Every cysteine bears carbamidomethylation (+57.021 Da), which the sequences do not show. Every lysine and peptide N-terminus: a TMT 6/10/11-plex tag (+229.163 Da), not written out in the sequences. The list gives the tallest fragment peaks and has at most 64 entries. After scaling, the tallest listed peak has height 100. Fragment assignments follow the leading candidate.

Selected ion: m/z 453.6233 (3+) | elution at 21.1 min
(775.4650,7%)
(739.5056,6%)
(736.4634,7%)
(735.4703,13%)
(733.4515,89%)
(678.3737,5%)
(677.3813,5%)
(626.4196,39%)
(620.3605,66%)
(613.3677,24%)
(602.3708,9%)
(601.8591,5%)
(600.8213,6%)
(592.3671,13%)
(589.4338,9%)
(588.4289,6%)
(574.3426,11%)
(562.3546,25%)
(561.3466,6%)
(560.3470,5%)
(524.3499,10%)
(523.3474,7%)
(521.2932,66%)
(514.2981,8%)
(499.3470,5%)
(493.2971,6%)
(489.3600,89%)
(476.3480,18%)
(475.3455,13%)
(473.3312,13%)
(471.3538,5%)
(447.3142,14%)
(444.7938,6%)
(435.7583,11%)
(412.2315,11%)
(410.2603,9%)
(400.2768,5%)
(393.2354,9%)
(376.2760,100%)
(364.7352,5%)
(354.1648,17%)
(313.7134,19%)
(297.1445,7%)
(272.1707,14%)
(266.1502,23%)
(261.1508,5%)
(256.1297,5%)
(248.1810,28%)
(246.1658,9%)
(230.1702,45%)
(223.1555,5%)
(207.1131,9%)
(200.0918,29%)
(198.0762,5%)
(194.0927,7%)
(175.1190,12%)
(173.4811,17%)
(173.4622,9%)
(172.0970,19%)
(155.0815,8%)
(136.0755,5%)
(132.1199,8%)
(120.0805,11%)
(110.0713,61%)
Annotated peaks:
110.0713	imm(H)
136.0755	imm(Y)
230.1702	cleaved tag
313.7134	y3 2+
376.2760	y1
393.2354	b1
435.7583	b5 2+
471.3538	y2-H2O
489.3600	y2
493.2971	a2
521.2932	b2
592.3671	a3
620.3605	b3
626.4196	y3
733.4515	b4
739.5056	y4
Proposed sequence: YQVLHLK
Est. probability: 99%
Molecular formula: C59[13C]8H109N13[15N]2O14; Calculated mass: 1357.8488 Da; Bonds covered: 6 of 6; Organism: Chlamydomonas reinhardtii; Observed mass: 1357.848 Da

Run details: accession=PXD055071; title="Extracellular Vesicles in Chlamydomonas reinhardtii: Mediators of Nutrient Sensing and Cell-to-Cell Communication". Sample origin: Chlamydomonas reinhardtii. Sample details: material: extracellular vesicles from culture medium. Proteins were digested with trypsin. Spectra from Orbitrap Fusion, fragmentation method HCD.